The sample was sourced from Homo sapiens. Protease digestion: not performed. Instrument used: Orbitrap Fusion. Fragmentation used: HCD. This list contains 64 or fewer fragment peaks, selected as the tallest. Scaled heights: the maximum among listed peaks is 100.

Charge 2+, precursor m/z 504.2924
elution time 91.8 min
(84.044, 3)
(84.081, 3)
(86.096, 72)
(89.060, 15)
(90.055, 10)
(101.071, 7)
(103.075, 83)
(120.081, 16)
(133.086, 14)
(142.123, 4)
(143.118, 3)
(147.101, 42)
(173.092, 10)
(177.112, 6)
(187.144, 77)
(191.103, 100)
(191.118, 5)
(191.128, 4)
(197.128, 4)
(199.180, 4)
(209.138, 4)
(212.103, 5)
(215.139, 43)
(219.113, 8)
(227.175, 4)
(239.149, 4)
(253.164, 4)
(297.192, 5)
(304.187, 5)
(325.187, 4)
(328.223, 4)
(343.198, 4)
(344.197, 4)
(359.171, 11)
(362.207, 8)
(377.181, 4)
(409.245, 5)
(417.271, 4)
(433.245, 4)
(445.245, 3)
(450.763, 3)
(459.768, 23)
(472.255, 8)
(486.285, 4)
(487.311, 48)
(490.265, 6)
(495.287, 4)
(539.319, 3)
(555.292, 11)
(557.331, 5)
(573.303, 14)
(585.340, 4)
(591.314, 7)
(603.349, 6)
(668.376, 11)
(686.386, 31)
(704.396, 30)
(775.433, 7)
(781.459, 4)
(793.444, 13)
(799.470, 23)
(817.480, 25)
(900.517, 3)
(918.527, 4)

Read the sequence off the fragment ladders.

At charge 2+, a precursor m/z of 504.2924 gives a neutral mass of 1006.570 Da.

y ladder from the C-terminus, baseline water + proton = 19.018:
y1 90.055: +71.037 = A
y2 191.103: +101.048 = T
y3 304.187: +113.084 = L/I
y4 417.271: +113.084 = L/I
y 793.444: +376.173 = a gap that this step does not resolve
Subtract the last y ion from the whole peptide (MH+): 214.13 = possibly L/I + T

Reading from the N-terminal end, the b series starts at a proton (1.007):
b2 215.139: +214.132 = possibly L/I + T
b3 362.207: +147.068 = F
b4 433.245: +71.038 = A
b5 490.265: +57.020 = G
b6 591.314: +101.049 = T
b7 704.396: +113.082 = L/I
b8 817.480: +113.084 = L/I
b9 918.527: +101.047 = T
The last b ion falls 71.04 short of MH+ minus water, which corresponds to A

Putting the steps together: <214.132>FAGTLLTA. This is not a full sequence. L stands for leucine or isoleucine, which have the same mass.

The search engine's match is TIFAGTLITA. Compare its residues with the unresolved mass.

214.132 Da is TI, whose residues add up to 214.132.
The whole peptide comes to 1006.570 Da, against 1006.570 measured.

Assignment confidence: very high
Peak annotations: {"imm(L/I)": 86.096, "y1": 90.055, "imm(F)": 120.081, "y2-H2O": 173.092, "a2": 187.144, "y2": 191.103, "int FA-CO": 191.118, "b2-H2O": 197.128, "int LI-CO": 199.180, "b2": 215.139, "int FA": 219.113, "int LI": 227.175, "y3": 304.187, "int TLI": 328.223, "int AGTL": 343.198, "b3-H2O": 344.197, "b3": 362.207, "int FAGT": 377.181, "y4": 417.271, "b4": 433.245, "b5-H2O": 472.255, "b5": 490.265, "parent-H2O++": 495.287, "y6-H2O": 557.331, "b6-H2O": 573.303, "b6": 591.314, "b7-H2O": 686.386, "b7": 704.396, "y8-H2O": 775.433, "y8": 793.444, "b8-H2O": 799.470, "b8": 817.480, "b9-H2O": 900.517, "b9": 918.527}